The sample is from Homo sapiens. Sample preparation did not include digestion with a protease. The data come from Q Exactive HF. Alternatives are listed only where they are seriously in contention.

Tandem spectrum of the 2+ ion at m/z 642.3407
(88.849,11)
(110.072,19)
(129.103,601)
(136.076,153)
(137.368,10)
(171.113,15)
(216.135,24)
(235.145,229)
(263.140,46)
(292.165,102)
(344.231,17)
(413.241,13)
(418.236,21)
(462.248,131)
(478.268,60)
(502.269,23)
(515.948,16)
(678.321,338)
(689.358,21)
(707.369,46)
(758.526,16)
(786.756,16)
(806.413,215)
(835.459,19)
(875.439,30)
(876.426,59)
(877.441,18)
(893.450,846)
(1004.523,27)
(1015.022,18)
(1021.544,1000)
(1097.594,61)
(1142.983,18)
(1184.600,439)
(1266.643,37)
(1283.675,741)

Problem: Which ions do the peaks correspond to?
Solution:
- 462.248: y3
- 678.321: y5
- 806.413: y6
- 893.450: y7
- 1021.544: y8
- 1184.600: y9
- 263.140: b2
- 478.268: b4
- 875.439: y7-H2O
- 876.426: y7-NH3
- 1004.523: y8-NH3
- 502.269: y8-H2O++
- 235.145: a2
- 1283.675: p
- 216.135: internal-KS
- 292.165: internal-YK
- 344.231: internal-KSK
- 136.076: imm Y

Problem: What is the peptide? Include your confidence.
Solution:
* VYKSKSETRW: almost certain, 99%